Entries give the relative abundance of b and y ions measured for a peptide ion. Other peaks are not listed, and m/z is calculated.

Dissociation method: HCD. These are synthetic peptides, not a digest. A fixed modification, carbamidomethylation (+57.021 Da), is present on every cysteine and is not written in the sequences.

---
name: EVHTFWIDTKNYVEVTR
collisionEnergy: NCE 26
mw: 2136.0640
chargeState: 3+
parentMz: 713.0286
mass: [175.119,229.118,366.177,467.225,504.278,504.777,555.301,603.346,612.815,614.293,669.357,762.396,766.409,800.373,835.930,880.452,886.454,913.457,954.984,1028.484]
rel: [7,7,28,17,25,5,100,32,16,5,17,23,35,24,26,71,51,6,24,27]
annotation: ["y(1)","b(2)","b(3)","b(4)","y(4)","y(8)++","y(9)++","y(5)","y(10)++","b(5)","y(11)++","y(12)++","y(6)","b(6)","y(13)++","y(7)","y(14)++","b(7)","y(15)++","b(8)"]

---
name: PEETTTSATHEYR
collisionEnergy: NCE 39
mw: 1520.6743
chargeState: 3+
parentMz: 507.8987
mass: [175.119,227.103,302.646,338.182,353.169,356.145,388.688,432.204,457.193,467.225,482.728,528.236,533.252,558.241,583.775,604.284,648.297,659.288,705.331,712.818,746.320,776.369,817.357,863.401,964.448,1065.496,1166.544]
rel: [25,85,65,100,28,38,10,26,14,63,24,2,14,6,8,72,5,2,64,3,1,43,1,71,47,27,13]
annotation: ["y(1)","b(2)","y(4)++","y(2)","y(5)++","b(3)","y(6)++","y(7)++","b(4)","y(3)","y(8)++","b(10)++","y(9)++","b(5)","y(10)++","y(4)","y(11)++","b(6)","y(5)","y(12)++","b(7)","y(6)","b(8)","y(7)","y(8)","y(9)","y(10)"]

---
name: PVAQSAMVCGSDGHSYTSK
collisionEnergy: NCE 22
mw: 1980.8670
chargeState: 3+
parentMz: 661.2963
mass: [147.113,197.128,234.145,268.166,335.193,390.188,396.224,483.256,491.217,498.256,519.728,554.293,585.288,599.743,685.334,699.300,714.798,750.316,779.368,784.402,793.832,857.862,874.872,893.380,894.395,942.914,944.433,981.427,1038.449,1198.479,1203.513]
rel: [5,47,6,18,4,6,11,6,2,3,6,6,6,14,11,3,12,15,6,8,34,16,3,100,45,13,3,4,11,9,2]
annotation: ["y(1)","b(2)","y(2)","b(3)","y(3)","y(7)++","b(4)","b(5)","y(9)++","y(4)","y(10)++","b(6)","y(5)","y(11)++","b(7)","b(14)++","y(13)++","y(14)++","y(7)","b(8)","y(15)++","y(16)++","b(17)++","y(17)++","y(8)","y(18)++","b(9)","y(9)","y(10)","y(11)","b(12)"]

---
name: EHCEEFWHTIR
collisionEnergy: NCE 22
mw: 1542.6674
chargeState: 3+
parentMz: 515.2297
mass: [175.119,263.658,267.109,288.203,356.698,389.251,427.139,430.232,494.754,526.310,556.182,559.275,578.219,639.290,685.225,712.389,832.293,859.457,1018.372]
rel: [8,17,27,5,11,22,3,14,9,30,2,13,4,100,6,7,7,4,3]
annotation: ["y(1)","y(4)++","b(2)","y(2)","y(5)++","y(3)","b(3)","y(6)++","y(7)++","y(4)","b(4)","y(8)++","b(8)++","y(9)++","b(5)","y(5)","b(6)","y(6)","b(7)"]

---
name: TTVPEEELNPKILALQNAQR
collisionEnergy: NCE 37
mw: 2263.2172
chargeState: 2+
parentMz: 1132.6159
mass: [175.119,203.103,488.258,616.316,626.380,729.400,800.437,913.521,982.034,1026.605,1154.700,1251.753,1365.796,1478.880,1963.061]
rel: [44,22,9,10,8,13,25,42,12,26,8,100,35,8,7]
annotation: ["y(1)","b(2)","y(4)","y(5)","y(11)++","y(6)","y(7)","y(8)","y(17)++","y(9)","y(10)","y(11)","y(12)","y(13)","y(17)"]

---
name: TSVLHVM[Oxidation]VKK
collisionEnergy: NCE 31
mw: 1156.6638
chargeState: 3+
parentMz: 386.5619
mass: [147.113,189.087,275.208,379.223,435.765,485.299,521.312,528.815,620.380,757.439,870.523]
rel: [79,37,51,100,79,32,34,39,64,67,27]
annotation: ["y(1)","b(2)","y(2)","y(6)++","y(7)++","y(8)++","y(4)","y(9)++","y(5)","y(6)","y(7)"]